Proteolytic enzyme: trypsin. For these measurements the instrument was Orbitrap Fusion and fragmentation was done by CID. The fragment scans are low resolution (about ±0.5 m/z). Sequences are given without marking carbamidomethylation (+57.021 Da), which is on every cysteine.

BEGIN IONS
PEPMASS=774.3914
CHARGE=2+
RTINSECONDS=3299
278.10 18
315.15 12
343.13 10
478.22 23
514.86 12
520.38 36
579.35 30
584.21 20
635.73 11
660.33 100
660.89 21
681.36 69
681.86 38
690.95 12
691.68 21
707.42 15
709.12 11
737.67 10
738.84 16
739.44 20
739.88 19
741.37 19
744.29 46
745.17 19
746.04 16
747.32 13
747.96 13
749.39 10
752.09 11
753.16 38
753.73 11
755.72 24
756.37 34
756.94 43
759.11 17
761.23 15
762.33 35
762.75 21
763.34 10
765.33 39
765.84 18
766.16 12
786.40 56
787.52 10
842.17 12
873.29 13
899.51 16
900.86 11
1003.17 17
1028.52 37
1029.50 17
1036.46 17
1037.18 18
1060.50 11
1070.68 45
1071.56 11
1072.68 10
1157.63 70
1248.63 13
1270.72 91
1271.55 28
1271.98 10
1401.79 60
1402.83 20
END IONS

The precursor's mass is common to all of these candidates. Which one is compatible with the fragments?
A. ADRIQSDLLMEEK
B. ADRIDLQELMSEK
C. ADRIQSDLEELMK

Result: C, ADRIQSDLEELMK.

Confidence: 99%
Annotation: 278.10 y2; 520.38 y4; 762.33 y6; 681.36 y11^2; 343.13 b3; 786.40 b7; 899.51 b8; 1028.52 b9; 514.86 b9^2; 1157.63 b10; 579.35 b10^2; 1270.72 b11; 1401.79 b12; 765.33 p-H2O^2; 787.52 b7+i; 1029.50 b9+i; 1271.55 b11+i; 1402.83 b12+i